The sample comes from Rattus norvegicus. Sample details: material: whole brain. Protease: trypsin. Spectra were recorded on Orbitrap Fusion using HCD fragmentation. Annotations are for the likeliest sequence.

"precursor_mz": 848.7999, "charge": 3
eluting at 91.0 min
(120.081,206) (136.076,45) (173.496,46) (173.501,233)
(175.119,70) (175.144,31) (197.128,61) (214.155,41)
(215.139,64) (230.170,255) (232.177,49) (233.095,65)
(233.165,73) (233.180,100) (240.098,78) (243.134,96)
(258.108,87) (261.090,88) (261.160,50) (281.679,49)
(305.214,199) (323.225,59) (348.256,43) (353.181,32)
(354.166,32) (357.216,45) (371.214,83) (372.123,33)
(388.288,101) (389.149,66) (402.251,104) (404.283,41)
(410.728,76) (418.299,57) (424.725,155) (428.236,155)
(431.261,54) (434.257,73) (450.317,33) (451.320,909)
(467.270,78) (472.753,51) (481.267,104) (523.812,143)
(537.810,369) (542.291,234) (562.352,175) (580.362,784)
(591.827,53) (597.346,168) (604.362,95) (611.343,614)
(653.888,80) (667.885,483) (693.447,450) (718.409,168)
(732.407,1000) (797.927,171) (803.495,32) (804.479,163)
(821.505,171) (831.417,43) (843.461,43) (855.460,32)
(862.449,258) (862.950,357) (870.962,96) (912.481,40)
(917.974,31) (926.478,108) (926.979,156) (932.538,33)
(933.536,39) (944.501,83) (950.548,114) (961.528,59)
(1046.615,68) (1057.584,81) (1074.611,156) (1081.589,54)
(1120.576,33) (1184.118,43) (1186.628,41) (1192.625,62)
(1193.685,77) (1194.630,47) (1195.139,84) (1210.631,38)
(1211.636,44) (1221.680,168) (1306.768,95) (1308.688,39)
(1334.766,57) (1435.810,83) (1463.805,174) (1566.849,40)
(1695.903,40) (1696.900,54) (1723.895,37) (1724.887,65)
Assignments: {"451.320": "y1", "580.362": "y2", "693.447": "y3", "821.505": "y4", "950.548": "y5", "1081.589": "y6", "1210.631": "y7", "434.257": "b1", "424.725": "b4(2+)", "961.528": "b5", "481.267": "b5(2+)", "1074.611": "b6", "537.810": "b6(2+)", "1221.680": "b7", "611.343": "b7(2+)", "1334.766": "b8", "667.885": "b8(2+)", "1463.805": "b9", "732.407": "b9(2+)", "797.927": "b10(2+)", "1723.895": "b11", "862.449": "b11(2+)", "926.478": "b12(2+)", "562.352": "y2-18", "281.679": "y2-18(2+)", "803.495": "y4-18", "804.479": "y4-17", "402.251": "y4-18(2+)", "932.538": "y5-18", "1192.625": "y7-18", "1566.849": "y10-17", "831.417": "b4-17", "944.501": "b5-17", "472.753": "b5-17(2+)", "1057.584": "b6-17", "933.536": "a5", "1046.615": "a6", "1193.685": "a7", "1306.768": "a8", "1435.810": "a9", "1695.903": "a11", "215.139": "internal EL-28", "233.095": "internal EM-28", "233.165": "internal LF-28", "240.098": "internal EQ-18", "243.134": "internal EL", "258.108": "internal EQ", "261.090": "internal EM", "261.160": "internal LF", "389.149": "internal MEQ", "120.081": "immonium F", "305.214": "tag ion", "862.950": "b11(2+) iso1", "926.979": "b12(2+) iso1", "1211.636": "y7 iso1", "1696.900": "a11 iso1", "1724.887": "b11 iso1"}
Leading candidate: (tmtpro)-EREELLFLEMEQLEK(tmtpro) (high)
Elemental formula: C101[13C]14H188N22[15N]4O35S
Calculated monoisotopic mass: 2543.3802 Da
From protein: Protein phosphatase 4, regulatory subunit 4 (Ppp4r4, A0A8I6ADF5)
Position in protein: 702-716
Taxon: Rattus norvegicus
Precursor neutral mass: 2543.378 Da
Residues the ladder does not order: R2-E4